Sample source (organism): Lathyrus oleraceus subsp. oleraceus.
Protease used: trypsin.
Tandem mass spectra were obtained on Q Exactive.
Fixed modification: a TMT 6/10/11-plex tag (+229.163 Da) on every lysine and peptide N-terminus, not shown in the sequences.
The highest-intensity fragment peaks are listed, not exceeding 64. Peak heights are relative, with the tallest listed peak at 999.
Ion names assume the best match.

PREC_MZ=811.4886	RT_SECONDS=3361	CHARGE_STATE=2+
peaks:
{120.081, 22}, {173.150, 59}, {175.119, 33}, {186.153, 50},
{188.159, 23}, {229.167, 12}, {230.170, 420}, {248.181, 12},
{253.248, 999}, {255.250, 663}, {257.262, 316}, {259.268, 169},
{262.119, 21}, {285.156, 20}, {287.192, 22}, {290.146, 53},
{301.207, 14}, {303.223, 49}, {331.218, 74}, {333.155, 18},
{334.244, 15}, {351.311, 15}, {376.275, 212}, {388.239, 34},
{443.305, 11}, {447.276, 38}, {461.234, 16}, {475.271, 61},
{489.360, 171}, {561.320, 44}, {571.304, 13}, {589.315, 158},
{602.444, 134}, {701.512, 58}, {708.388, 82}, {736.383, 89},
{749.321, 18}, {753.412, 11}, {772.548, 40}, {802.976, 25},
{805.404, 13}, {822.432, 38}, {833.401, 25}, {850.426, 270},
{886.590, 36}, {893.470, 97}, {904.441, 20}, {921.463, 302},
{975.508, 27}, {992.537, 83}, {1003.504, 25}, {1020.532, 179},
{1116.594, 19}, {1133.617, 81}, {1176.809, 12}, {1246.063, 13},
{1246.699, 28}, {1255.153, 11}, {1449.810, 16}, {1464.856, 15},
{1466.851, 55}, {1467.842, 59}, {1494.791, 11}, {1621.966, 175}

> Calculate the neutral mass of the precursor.
1620.963 Da, calculated as (m/z − 1.00728) × 2.

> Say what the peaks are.
y1 +K at 376.275; y2 +L at 489.360; y3 +I at 602.444; y4 +V at 701.512; y5 +A at 772.548; y6 +N at 886.590; b1 +T at 331.218; b2 +G at 388.239; b3 +S at 475.271; b4 +N at 589.315; b5 +F at 736.383; b6 +N at 850.426; b7 +A at 921.463; b8 +V at 1020.532; b9 +I at 1133.617; b10 +L at 1246.699; b4-H2O at 571.304; b6-NH3 at 833.401; b7-NH3 at 904.441; b8-NH3 at 1003.504; b9-NH3 at 1116.594; a1 at 303.223; a3 at 447.276; a4 at 561.320; a5 at 708.388; a6 at 822.432; a7 at 893.470; a8 at 992.537; p-NH3++ at 802.976; p at 1621.966; NAV internal at 285.156; FNA internal at 333.155; imm. F at 120.081; tag ion at 230.170

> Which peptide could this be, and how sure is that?
TGSNFNAVILK (prob. 99%)

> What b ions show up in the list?
b1, b2, b3, b4, b5, b6, b7, b8, b9 and b10.

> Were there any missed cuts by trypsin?
No site was missed.

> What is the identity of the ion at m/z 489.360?
Peak m/z 489.360 -> y2: the last 2 residues (LK), charge 1+.

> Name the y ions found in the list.
y1, y2, y3, y4, y5 and y6.